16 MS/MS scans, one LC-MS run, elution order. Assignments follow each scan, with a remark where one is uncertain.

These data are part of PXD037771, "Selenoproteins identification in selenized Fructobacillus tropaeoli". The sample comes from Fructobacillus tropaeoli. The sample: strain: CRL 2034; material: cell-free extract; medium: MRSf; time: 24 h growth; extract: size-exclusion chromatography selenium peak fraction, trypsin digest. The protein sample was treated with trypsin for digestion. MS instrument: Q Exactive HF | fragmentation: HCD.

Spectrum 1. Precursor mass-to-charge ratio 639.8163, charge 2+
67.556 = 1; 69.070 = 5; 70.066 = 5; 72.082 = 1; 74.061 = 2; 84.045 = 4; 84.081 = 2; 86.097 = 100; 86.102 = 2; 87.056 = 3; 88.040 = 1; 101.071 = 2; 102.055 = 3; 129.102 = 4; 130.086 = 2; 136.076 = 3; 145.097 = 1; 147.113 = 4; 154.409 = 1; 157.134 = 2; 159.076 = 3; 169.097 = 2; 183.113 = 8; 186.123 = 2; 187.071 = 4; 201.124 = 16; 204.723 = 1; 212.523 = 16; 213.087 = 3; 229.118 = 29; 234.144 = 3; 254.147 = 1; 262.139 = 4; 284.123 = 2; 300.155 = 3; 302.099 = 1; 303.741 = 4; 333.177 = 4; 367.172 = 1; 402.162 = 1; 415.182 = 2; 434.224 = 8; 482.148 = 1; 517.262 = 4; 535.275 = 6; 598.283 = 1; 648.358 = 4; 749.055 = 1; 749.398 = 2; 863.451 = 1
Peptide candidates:
* IDADNTLTTADK selected as M+1 (confidence 99%)
Chemical formula: C52H88N14O23
Bonds covered: 10 of 11
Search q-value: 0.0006
Peak assignments:
74.061 imm. T
84.081 imm. K-NH3
86.097 imm. L/I
87.056 imm. N
88.040 imm. D
129.102 y1-H2O
130.086 y1-NH3
147.113 y1
159.076 int. DA-CO
187.071 int. DA
201.124 a2
229.118 b2
262.139 y2
300.155 b3
302.099 int. DAD
333.177 y3
402.162 int. ADNT
415.182 b4
434.224 y4
517.262 y5-H2O
535.275 y5
648.358 y6
749.398 y7
863.451 y8

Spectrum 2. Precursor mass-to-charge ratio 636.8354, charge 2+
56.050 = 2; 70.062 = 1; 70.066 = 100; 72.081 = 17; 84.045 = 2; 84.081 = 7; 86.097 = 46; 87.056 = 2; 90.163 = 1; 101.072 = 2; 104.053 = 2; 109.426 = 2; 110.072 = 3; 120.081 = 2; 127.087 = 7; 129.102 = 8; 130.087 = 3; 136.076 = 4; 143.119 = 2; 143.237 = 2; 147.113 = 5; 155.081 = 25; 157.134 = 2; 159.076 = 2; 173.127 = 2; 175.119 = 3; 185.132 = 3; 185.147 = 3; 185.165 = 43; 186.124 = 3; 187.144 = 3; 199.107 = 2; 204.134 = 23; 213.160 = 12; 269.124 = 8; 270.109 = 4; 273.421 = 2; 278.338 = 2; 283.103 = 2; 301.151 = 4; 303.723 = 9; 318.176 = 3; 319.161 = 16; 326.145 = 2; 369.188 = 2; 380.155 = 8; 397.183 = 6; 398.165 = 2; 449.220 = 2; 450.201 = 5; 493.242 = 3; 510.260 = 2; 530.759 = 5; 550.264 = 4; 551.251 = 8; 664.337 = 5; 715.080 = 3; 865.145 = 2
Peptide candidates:
* LVPGNGAITMN(deam)GK (confidence 98%)
Chemical formula: C54H93N15O18S
Precursor error: +1.5 ppm
Bonds covered: 7 of 12
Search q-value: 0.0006
Organism: Fructobacillus tropaeoli
Peak assignments:
70.066 imm. P
72.081 imm. V
84.081 imm. K-NH3
86.097 imm. L/I
87.056 imm. N
104.053 imm. M
127.087 int. PG-CO
129.102 y1-H2O
130.087 y1-NH3
147.113 y1
155.081 int. PG
185.165 a2
186.124 y2-H2O
204.134 y2
213.160 b2
269.124 int. PGN
301.151 y3-H2O
319.161 y3
326.145 int. PGNG
397.183 int. PGNGA
450.201 y4
530.759 y11++
551.251 y5
664.337 y6

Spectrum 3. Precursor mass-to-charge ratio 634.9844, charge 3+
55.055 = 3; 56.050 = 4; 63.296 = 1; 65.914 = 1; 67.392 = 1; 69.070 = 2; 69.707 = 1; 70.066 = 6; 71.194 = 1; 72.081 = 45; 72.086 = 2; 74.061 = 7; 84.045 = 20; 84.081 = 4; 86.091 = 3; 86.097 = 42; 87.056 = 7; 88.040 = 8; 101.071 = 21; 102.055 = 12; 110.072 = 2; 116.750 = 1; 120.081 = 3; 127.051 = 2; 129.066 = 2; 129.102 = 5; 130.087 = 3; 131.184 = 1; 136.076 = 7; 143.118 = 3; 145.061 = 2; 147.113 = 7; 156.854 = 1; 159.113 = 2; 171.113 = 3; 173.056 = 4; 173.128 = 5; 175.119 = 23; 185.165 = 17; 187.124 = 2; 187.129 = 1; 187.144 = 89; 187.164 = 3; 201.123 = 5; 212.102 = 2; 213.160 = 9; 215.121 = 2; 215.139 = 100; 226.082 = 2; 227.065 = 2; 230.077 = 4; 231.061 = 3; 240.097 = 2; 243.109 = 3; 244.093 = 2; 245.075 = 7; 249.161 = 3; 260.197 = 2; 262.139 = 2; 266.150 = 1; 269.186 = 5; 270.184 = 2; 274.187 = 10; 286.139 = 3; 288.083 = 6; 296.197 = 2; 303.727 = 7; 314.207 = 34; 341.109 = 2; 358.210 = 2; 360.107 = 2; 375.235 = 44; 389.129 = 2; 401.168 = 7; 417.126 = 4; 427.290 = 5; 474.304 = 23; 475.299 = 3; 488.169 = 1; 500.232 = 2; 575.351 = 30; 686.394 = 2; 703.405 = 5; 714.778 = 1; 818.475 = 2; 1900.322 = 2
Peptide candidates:
* TLVLGDDEQDNQTVTVR (confidence 99%)
Chemical formula: C78H131N23O32
Precursor error: -0.9 ppm
Bonds covered: 9 of 16
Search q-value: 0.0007
Organism: Fructobacillus tropaeoli
Peak assignments:
72.081 imm. V
74.061 a1
84.045 imm. E-H2O
86.097 imm. L/I
87.056 imm. N
88.040 imm. D
101.071 imm. Q
102.055 imm. E
143.118 int. LG-CO
145.061 int. GD-CO
171.113 int. LG
173.056 int. GD
173.128 int. TV-CO
175.119 y1
185.165 int. LV-CO
187.144 a2
201.123 int. TV
213.160 int. LV
215.139 b2
227.065 int. DE-H2O
230.077 int. DN
231.061 int. DD
243.109 int. NQ
244.093 int. QD
245.075 int. DE
274.187 y2
286.139 int. LGD
288.083 int. GDD
296.197 b3-H2O
314.207 b3
358.210 y3-NH3
360.107 int. DDE
375.235 y3
401.168 int. LGDD
417.126 int. GDDE
427.290 b4
474.304 y4
575.351 y5
703.405 y6

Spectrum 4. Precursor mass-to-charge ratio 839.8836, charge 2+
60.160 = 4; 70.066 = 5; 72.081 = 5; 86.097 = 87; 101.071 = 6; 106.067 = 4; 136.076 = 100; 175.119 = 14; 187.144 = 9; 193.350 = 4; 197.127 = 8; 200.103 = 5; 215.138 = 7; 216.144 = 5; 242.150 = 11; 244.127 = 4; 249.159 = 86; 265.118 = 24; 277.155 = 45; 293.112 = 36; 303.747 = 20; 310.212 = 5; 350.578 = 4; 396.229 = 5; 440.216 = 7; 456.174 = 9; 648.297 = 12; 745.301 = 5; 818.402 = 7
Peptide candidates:
* YIYEYEGLTNEER (confidence 75%)
Peak assignments:
86.097 imm. L/I
136.076 imm. Y
175.119 y1
187.144 int. LT-CO
197.127 int. LT-H2O
215.138 int. LT
249.159 a2
265.118 int. YE-CO
277.155 b2
293.112 int. YE
440.216 b3
456.174 int. YEY
648.297 y5
818.402 y7

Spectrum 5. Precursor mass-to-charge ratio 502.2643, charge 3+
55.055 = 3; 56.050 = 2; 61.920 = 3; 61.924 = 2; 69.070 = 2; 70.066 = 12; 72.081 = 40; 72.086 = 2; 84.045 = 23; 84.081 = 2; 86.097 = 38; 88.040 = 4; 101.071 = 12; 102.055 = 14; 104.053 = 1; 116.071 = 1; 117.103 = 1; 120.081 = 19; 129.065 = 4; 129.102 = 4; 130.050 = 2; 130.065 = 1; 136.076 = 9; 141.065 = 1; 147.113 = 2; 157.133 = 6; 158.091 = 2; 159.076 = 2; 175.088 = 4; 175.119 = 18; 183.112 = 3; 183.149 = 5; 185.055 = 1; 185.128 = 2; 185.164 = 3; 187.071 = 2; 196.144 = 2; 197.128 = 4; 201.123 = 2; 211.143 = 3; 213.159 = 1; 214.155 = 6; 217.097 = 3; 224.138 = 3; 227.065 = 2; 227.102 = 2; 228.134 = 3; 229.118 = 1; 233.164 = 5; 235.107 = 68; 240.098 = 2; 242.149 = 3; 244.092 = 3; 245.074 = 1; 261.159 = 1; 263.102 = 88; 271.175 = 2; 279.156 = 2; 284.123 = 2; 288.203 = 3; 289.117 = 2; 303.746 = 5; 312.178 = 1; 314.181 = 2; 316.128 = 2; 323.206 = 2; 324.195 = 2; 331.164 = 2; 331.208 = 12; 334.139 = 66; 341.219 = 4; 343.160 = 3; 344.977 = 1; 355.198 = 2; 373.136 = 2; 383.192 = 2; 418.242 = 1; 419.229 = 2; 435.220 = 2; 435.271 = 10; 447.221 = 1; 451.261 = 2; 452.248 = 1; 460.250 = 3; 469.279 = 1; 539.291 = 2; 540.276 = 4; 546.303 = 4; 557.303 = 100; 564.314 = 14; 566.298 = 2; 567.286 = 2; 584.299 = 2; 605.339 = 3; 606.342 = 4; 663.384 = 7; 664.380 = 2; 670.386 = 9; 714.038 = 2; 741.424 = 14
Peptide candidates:
* QIVQDEQVEFIR selected as M+1 (confidence 98%)
Chemical formula: C66H106N18O22
Bonds covered: 9 of 11
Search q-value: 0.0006
Organism: Fructobacillus tropaeoli
Peak assignments:
72.081 imm. V
84.045 imm. E-H2O
86.097 imm. L/I
88.040 imm. D
101.071 a1
102.055 imm. E
120.081 imm. F
158.091 y1-NH3
175.119 y1
214.155 a2
224.138 b2-H2O
242.149 b2
271.175 y2-NH3
288.203 y2
323.206 b3-H2O
324.195 b3-NH3
341.219 b3
343.160 int. VQD
373.136 int. QDE
418.242 y3-NH3
435.271 y3
451.261 b4-H2O
452.248 b4-NH3
469.279 b4
546.303 y4-H2O
564.314 y4
566.298 b5-H2O
584.299 b5
663.384 y5

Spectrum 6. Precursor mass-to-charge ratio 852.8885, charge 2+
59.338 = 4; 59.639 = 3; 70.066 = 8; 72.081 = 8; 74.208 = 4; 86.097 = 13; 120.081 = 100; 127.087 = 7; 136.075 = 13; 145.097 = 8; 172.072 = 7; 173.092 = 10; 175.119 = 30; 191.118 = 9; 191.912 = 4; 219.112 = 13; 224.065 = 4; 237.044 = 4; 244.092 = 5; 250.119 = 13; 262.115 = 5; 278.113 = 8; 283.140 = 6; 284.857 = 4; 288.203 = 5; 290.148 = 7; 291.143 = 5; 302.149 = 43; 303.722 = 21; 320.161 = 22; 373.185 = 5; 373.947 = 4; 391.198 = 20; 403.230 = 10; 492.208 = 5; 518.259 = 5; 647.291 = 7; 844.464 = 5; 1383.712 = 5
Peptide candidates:
* ATFAFYNNQEDLDR selected as M+1 (confidence 99%)
Chemical formula: C75H106N20O26
Bonds covered: 7 of 13
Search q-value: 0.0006
Peak assignments:
86.097 imm. L/I
120.081 imm. F
136.075 imm. Y
145.097 a2
173.092 b2
175.119 y1
191.118 int. FA-CO
219.112 int. FA
250.119 int. YN-CO
278.113 int. YN
290.148 y2
302.149 b3-H2O
320.161 b3
373.185 b4-H2O
391.198 b4
403.230 y3
518.259 y4

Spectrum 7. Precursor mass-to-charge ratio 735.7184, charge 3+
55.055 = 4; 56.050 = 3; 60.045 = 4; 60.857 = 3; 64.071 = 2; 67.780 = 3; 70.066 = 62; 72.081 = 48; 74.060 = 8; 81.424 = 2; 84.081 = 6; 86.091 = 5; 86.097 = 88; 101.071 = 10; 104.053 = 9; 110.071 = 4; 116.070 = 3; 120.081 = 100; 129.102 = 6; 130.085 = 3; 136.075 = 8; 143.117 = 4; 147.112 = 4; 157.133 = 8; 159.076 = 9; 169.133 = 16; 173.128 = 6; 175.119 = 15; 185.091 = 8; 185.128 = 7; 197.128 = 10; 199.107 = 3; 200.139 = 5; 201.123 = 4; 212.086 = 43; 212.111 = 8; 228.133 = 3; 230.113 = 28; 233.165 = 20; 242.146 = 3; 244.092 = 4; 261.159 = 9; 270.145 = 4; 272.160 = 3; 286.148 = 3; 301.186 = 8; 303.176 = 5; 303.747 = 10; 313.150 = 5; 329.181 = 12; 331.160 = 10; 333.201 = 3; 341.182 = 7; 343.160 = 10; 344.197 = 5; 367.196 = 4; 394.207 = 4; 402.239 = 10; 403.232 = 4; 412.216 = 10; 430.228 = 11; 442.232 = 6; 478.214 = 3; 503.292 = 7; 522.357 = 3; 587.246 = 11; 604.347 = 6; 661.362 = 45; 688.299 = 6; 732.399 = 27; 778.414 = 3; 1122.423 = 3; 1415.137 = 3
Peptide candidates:
* TGAVTPTAAMDPVFLAGTTVQR selected as M+1 (confidence 99%)
Chemical formula: C96H158N26O31S
Bonds covered: 9 of 21
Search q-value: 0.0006
Organism: Fructobacillus tropaeoli
Peak assignments:
70.066 imm. P
72.081 imm. V
74.060 a1
86.097 imm. L/I
101.071 imm. Q
104.053 imm. M
120.081 imm. F
157.133 int. LA-CO
159.076 b2
169.133 int. PV-CO
173.128 int. VT-CO
175.119 y1
185.128 int. LA
197.128 int. PV
199.107 int. TP
200.139 int. VQ-CO
201.123 int. VT
228.133 int. VQ
230.113 b3
233.165 int. FL-CO
261.159 int. FL
270.145 int. PTA
272.160 int. AVT
286.148 y2-NH3
301.186 a4
303.176 y2
329.181 b4
331.160 int. AGTT
341.182 int. PTAA
344.197 int. PVF
412.216 b5-H2O
430.228 b5
503.292 y4
587.246 int. PTAAMD
661.362 y6
732.399 y7

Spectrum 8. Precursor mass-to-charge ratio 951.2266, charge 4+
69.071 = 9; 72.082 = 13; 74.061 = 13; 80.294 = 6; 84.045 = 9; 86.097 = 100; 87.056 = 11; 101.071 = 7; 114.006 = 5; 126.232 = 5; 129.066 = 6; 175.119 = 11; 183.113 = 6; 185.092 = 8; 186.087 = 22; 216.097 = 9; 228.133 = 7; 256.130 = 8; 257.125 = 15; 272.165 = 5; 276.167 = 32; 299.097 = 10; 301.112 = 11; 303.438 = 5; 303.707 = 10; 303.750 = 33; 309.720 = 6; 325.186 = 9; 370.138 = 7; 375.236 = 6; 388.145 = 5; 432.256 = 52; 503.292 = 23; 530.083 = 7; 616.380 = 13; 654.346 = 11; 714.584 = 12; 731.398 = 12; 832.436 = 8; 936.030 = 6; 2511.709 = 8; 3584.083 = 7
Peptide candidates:
* LPNLTDTQAGQANDSITNAVNSGTTNINAATDLAGVTR selected as M+2 (confidence 85%)
Chemical formula: C155H259N49O62
Bonds covered: 10 of 37
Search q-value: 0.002
Organism: Fructobacillus tropaeoli
Peak assignments:
72.082 imm. V
74.061 imm. T
84.045 imm. Q-NH3
86.097 imm. L/I
87.056 imm. N
101.071 imm. Q
129.066 int. AG
175.119 y1
186.087 int. GQ
216.097 int. TN
228.133 int. NL
257.125 int. QAG
276.167 y2
301.112 int. AND
325.186 b3
375.236 y3
388.145 int. ANDS
432.256 y4
503.292 y5
616.380 y6
654.346 b6
731.398 y7
832.436 y8

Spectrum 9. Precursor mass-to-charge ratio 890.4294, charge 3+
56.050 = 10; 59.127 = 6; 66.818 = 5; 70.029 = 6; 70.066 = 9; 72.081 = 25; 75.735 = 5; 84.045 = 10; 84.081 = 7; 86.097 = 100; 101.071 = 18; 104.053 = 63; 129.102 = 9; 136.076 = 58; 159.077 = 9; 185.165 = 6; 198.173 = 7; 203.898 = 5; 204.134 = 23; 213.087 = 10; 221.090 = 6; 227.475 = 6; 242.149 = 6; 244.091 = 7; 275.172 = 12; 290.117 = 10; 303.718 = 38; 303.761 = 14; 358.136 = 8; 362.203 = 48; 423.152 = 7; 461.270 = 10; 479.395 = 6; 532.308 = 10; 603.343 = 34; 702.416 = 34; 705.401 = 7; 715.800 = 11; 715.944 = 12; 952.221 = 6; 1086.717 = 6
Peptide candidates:
* TGM(ox)PDLSDDQISGYDNQIVAAVSAGK selected as M+1 (confidence 80%)
Peak assignments:
70.066 imm. P
72.081 imm. V
84.045 imm. Q-NH3
84.081 imm. K-NH3
86.097 imm. L/I
101.071 imm. Q
104.053 imm. M
129.102 y1-H2O
136.076 imm. Y
159.077 b2
204.134 y2
213.087 int. PD
221.090 int. GY
242.149 int. QI
244.091 int. DQ
275.172 y3
358.136 int. DNQ
362.203 y4
423.152 int. SGYD
461.270 y5
532.308 y6
603.343 y7
702.416 y8

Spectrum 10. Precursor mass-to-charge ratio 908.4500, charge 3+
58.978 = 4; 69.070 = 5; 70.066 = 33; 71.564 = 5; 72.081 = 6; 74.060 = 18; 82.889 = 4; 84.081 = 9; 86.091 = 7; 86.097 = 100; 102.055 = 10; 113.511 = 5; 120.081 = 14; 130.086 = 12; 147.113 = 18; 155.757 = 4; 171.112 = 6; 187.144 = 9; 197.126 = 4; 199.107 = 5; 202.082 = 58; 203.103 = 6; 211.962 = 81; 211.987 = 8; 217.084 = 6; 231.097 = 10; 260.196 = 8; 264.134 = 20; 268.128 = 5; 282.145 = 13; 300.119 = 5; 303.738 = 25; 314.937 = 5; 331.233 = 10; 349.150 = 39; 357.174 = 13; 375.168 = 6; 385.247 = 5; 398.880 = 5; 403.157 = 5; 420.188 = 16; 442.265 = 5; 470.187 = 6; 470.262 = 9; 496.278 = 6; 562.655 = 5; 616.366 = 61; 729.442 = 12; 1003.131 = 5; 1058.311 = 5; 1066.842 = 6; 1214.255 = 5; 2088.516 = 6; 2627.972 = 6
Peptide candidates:
* SNFAN(deam)GDLSIDPTTITESELPSTAIK selected as M+1 (confidence 90%)
Chemical formula: C117H188N28O46
Bonds covered: 7 of 25
Organism: Fructobacillus tropaeoli
Peak assignments:
70.066 imm. P
74.060 y1++
84.081 imm. K-NH3
86.097 imm. L/I
102.055 imm. E
120.081 imm. F
130.086 y1-NH3
147.113 y1
171.112 int. PT-CO
199.107 int. PT
202.082 b2
203.103 int. TT
217.084 int. ES
231.097 int. TE
260.196 y2
331.233 y3
349.150 b3
357.174 int. PSTA
403.157 b4-NH3
420.188 b4
470.262 int. PSTAI
616.366 y6

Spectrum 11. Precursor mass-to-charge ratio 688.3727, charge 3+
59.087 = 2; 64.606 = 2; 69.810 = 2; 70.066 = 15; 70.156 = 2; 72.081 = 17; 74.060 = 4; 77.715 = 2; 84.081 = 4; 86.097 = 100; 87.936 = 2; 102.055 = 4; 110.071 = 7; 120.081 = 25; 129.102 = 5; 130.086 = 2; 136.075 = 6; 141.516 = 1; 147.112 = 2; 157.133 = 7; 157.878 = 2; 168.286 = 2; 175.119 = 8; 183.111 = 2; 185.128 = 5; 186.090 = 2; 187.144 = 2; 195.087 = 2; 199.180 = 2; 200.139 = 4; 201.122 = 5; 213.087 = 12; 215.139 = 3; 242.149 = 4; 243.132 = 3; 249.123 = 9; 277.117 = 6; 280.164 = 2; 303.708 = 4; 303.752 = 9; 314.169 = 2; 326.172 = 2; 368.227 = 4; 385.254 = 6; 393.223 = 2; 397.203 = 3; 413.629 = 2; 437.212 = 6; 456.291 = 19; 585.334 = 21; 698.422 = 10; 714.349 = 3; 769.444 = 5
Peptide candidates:
* FEAAIHALDPDLAIEAPIR selected as M+1 (confidence 90%)
Chemical formula: C94H148N24O28
Bonds covered: 7 of 18
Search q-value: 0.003
Organism: Fructobacillus tropaeoli
Peak assignments:
70.066 imm. P
86.097 imm. L/I
102.055 imm. E
110.071 imm. H
120.081 imm. F
157.133 int. AI-CO
175.119 y1
185.128 int. AI
213.087 int. DP
215.139 int. IE-CO
243.132 int. IE
249.123 a2
277.117 b2
314.169 int. AIE
326.172 int. LDP
368.227 y3-NH3
385.254 y3
393.223 int. AAIH
437.212 int. HALD
456.291 y4
585.334 y5
698.422 y6
769.444 y7

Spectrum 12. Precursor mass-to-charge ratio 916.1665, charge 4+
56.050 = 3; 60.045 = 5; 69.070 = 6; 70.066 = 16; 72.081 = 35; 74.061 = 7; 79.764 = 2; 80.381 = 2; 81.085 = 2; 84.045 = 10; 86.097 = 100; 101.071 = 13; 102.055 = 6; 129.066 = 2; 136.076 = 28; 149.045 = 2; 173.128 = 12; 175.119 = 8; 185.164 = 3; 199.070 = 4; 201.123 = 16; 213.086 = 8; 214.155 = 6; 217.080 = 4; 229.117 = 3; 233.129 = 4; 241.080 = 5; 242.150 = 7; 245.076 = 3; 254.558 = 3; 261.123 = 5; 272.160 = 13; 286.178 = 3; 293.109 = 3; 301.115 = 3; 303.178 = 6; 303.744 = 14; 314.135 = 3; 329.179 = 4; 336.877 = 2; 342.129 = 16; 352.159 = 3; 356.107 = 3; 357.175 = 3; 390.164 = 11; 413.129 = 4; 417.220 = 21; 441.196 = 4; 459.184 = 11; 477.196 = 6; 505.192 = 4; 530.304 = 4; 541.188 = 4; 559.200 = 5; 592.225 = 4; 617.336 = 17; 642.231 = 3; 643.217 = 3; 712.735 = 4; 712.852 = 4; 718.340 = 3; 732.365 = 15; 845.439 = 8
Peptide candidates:
* EEDGQTTEPYESIQIDTPDEYSSTVIDSLNQR selected as M+2 (confidence 90%)
Chemical formula: C153H235N39O65
Bonds covered: 8 of 31
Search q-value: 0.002
Organism: Fructobacillus tropaeoli
Peak assignments:
60.045 imm. S
70.066 imm. P
72.081 imm. V
74.061 imm. T
84.045 imm. E-H2O
86.097 imm. L/I
101.071 imm. Q
102.055 a1
136.076 imm. Y
173.128 int. SI-CO
175.119 y1
199.070 int. ES-H2O
201.123 int. SI
213.086 int. PD
214.155 int. IQ-CO
217.080 int. ES
229.117 int. ID
233.129 int. PY-CO
241.080 b2-H2O
242.150 int. IQ
245.076 int. ED
261.123 int. PY
301.115 int. DGQ
303.178 y2
314.135 int. DTP
329.179 int. SIQ
342.129 int. PDE
356.107 b3-H2O
357.175 int. QID
390.164 int. EPY
413.129 b4-H2O
417.220 y3
477.196 int. PYES
505.192 int. PDEY
530.304 y4
541.188 b5-H2O
559.200 b5
592.225 int. PDEYS
617.336 y5
642.231 b6-H2O
643.217 b6-NH3
718.340 int. PYESIQ
732.365 y6
845.439 y7

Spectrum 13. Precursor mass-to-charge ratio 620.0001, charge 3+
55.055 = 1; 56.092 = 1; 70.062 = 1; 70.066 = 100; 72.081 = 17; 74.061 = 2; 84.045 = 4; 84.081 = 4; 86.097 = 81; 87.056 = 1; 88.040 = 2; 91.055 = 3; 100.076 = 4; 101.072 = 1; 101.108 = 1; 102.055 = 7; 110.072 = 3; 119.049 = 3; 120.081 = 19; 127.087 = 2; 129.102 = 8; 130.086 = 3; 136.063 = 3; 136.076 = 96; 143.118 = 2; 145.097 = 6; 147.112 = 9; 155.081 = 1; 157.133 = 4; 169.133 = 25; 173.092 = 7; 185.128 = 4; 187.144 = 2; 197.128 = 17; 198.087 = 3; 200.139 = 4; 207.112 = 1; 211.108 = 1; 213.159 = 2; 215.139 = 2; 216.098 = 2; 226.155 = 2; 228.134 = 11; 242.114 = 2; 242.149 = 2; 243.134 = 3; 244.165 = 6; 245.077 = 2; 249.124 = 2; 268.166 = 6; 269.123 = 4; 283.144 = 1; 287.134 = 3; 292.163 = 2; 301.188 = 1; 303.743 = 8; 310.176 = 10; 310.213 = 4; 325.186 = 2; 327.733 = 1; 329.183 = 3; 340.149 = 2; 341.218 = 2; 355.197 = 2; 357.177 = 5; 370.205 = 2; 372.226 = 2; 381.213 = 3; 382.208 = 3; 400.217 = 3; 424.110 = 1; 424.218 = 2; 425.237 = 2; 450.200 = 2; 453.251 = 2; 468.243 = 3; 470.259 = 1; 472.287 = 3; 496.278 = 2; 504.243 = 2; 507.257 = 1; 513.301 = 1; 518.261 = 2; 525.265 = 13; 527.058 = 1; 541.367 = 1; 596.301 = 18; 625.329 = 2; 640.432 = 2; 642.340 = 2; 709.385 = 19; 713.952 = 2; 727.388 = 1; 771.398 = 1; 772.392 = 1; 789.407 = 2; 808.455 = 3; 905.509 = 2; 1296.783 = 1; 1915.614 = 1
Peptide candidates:
* ATLNLEFYPVLAGSAYK selected as M+1 (confidence 99%)
Chemical formula: C88H133N19O25
Bonds covered: 14 of 16
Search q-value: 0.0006
Organism: Fructobacillus tropaeoli
Peak assignments:
70.066 imm. P
72.081 imm. V
74.061 y1++
84.045 imm. E-H2O
84.081 imm. K-NH3
86.097 imm. L/I
87.056 imm. N
101.108 imm. K
102.055 imm. E
120.081 imm. F
129.102 y1-H2O
130.086 y1-NH3
136.076 imm. Y
145.097 a2
147.112 y1
155.081 b2-H2O
157.133 int. LA-CO
169.133 int. PV-CO
173.092 b2
185.128 int. LA
187.144 int. TL-CO
197.128 int. PV
198.087 int. AGS-H2O
200.139 int. LN-CO
213.159 int. VL
215.139 int. TL
216.098 int. AGS
228.134 int. LN
242.149 int. LAG
243.134 int. LE
268.166 b3-H2O
287.134 int. AGSA
292.163 y2-H2O
310.176 y2
310.213 int. PVL
329.183 int. TLN
341.218 int. LNL
355.197 y7++
357.177 int. NLE
381.213 y3
382.208 b4-H2O
400.217 b4
453.251 y9++
468.243 y4
470.259 int. LNLE
496.278 b5-NH3
504.243 int. NLEF
507.257 y5-H2O
513.301 b5
525.265 y5
596.301 y6
642.340 b6
709.385 y7
771.398 b7-H2O
772.392 b7-NH3
789.407 b7
808.455 y8
905.509 y9

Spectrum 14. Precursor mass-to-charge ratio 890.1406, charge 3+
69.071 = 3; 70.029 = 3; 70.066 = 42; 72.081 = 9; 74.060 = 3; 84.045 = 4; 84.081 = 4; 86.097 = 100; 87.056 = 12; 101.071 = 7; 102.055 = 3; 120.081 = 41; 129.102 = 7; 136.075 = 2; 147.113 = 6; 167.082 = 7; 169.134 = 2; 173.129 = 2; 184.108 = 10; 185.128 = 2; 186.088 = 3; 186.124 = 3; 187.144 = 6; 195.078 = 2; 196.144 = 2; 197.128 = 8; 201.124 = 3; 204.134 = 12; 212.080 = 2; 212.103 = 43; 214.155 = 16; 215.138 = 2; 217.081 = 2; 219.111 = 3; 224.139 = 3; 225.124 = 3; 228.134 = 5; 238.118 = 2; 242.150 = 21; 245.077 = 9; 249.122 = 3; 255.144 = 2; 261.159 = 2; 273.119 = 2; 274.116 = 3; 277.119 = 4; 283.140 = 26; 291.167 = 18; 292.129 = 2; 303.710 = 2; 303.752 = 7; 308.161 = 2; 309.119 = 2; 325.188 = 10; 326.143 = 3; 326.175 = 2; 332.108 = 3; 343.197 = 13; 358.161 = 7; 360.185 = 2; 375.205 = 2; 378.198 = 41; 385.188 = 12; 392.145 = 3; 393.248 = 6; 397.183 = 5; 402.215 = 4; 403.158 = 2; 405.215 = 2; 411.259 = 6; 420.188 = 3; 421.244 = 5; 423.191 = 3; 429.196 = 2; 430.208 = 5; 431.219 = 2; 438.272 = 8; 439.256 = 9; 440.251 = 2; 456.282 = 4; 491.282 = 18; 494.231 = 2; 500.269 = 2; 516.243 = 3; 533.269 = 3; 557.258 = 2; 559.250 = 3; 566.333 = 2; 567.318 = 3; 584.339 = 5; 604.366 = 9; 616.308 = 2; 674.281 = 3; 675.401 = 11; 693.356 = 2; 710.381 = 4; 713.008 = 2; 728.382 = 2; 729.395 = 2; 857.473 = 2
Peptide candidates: no confident match

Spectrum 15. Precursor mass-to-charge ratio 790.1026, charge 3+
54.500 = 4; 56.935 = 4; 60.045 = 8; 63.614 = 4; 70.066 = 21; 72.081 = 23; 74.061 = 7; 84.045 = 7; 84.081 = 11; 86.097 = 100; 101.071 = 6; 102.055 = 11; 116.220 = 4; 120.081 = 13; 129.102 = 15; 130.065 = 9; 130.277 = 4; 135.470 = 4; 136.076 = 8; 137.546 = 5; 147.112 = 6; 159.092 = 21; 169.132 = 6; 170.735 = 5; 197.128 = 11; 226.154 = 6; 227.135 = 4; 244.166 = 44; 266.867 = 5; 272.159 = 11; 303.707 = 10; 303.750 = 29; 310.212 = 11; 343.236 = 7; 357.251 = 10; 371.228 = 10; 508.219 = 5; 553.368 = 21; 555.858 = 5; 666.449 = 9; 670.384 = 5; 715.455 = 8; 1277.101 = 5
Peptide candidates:
* TGLVLADLTWSGDEELLPVLPK selected as M+2 (confidence 90%)
Chemical formula: C109H176N24O34
Bonds covered: 8 of 21
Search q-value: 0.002
Organism: Fructobacillus tropaeoli
Peak assignments:
60.045 imm. S
70.066 imm. P
72.081 imm. V
74.061 y1++
84.045 imm. E-H2O
84.081 imm. K-NH3
86.097 imm. L/I
102.055 imm. E
129.102 y1-H2O
147.112 y1
159.092 imm. W
169.132 int. PV-CO
197.128 int. PV
226.154 y2-H2O
227.135 y2-NH3
244.166 y2
272.159 b3
310.212 int. LPV
343.236 a4
357.251 y3
371.228 b4
553.368 y5
666.449 y6
670.384 b7

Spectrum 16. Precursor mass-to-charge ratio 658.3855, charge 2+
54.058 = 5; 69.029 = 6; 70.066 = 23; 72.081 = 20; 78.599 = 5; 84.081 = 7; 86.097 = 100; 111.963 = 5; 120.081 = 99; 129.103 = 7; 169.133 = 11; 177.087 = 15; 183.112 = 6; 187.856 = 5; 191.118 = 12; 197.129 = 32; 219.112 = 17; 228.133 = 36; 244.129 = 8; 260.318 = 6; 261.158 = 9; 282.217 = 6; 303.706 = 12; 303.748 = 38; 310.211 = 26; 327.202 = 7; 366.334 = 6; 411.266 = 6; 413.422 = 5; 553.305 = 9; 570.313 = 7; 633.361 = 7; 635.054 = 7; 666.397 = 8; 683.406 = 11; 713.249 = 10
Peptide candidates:
* LNVSGVIPVIFAS (confidence 55%)
Peak assignments:
70.066 imm. P
72.081 imm. V
86.097 imm. L/I
120.081 imm. F
169.133 int. PV-CO
177.087 y2
191.118 int. FA-CO
197.129 int. PV
219.112 int. FA
228.133 b2
244.129 int. VSG
261.158 int. IF
310.211 int. VIP
327.202 b3
633.361 y6
683.406 b7